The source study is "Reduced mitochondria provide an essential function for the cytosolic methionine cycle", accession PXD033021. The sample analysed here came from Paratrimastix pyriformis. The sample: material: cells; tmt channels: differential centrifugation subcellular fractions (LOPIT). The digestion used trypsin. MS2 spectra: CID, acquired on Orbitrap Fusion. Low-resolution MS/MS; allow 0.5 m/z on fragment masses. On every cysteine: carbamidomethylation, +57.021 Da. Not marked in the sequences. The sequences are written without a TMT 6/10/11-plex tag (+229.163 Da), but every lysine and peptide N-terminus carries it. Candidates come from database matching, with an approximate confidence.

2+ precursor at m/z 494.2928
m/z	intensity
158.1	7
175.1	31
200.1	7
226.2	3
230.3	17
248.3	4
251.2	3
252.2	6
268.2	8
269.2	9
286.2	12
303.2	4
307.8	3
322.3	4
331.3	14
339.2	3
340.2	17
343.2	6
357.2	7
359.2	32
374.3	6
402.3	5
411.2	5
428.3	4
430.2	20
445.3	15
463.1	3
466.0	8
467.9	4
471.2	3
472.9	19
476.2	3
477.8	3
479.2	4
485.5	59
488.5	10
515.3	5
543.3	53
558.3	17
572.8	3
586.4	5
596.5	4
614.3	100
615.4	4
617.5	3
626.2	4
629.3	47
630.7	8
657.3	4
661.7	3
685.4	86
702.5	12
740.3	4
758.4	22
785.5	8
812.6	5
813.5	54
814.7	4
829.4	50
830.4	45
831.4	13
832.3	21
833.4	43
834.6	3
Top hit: EALAAQR (confident)
Precursor error: -0.1 ppm | Share of listed intensity explained: 60% | Bonds covered: 6 of 6 | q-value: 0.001 | Precursor neutral mass: 986.571 Da | Order not fixed by the main ion series: none
Fragment annotation: 158.1 -> y1-NH3, 175.1 -> y1, 286.2 -> y2-NH3, 303.2 -> y2, 331.3 -> a1, 357.2 -> y3-NH3, 359.2 -> b1, 374.3 -> y3, 402.3 -> a2, 428.3 -> y4-NH3, 430.2 -> b2, 445.3 -> y4, 485.5 -> p-H2O++, 515.3 -> a3, 543.3 -> b3, 558.3 -> y5, 614.3 -> b4, 615.4 -> b4 isotope, 629.3 -> y6, 685.4 -> b5, 785.5 -> a6, 813.5 -> b6, 814.7 -> b6 isotope